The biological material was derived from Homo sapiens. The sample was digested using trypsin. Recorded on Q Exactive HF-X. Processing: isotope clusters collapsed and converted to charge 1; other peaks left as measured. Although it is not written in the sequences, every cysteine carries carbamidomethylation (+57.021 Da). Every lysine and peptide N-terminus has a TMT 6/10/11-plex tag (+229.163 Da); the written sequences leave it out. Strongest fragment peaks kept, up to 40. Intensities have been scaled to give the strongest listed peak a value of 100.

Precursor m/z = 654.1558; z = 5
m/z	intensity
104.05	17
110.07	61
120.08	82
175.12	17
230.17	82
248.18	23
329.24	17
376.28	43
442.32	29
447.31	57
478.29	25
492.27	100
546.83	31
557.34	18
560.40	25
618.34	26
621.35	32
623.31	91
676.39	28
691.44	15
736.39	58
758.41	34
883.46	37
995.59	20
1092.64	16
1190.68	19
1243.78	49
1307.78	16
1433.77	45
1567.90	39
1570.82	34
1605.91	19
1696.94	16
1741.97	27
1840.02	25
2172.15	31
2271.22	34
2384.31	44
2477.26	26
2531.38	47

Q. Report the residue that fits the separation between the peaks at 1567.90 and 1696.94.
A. The peaks are 129.04 apart, matching glutamate (E) with residue mass 129.04.

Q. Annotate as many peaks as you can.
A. 376.28: y1 +K | 447.31: y2 +A | 560.40: y3 +L | 691.44: y4 +M | 1190.68: y8 | 1433.77: y10 +NE | 1570.82: y11 +H | 2172.15: y14 +KDE | 2271.22: y15 +V | 2384.31: y16 +I | 2531.38: y17 +F | 492.27: b2 +FD | 623.31: b3 +M | 736.39: b4 +I | 883.46: b5 +F | 1567.90: b9 | 1696.94: b10 +E | 2477.26: b16 | 104.05: imm. M | 110.07: imm. H | 120.08: imm. F | 230.17: whole tag

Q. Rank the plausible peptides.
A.
1. FDMIFIVKDEHNEERDVMLAK, probability 99%

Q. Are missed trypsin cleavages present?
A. 2, after K8 and R15.

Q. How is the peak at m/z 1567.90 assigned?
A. m/z 1567.90 represents b9, namely the first 9 residues (FDMIFIVKD), charge 1+.

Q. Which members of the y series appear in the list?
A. y1, y2, y3, y4, y8, y10, y11, y14, y15, y16 and y17.

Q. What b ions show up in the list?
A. b2, b3, b4, b5, b9, b10 and b16.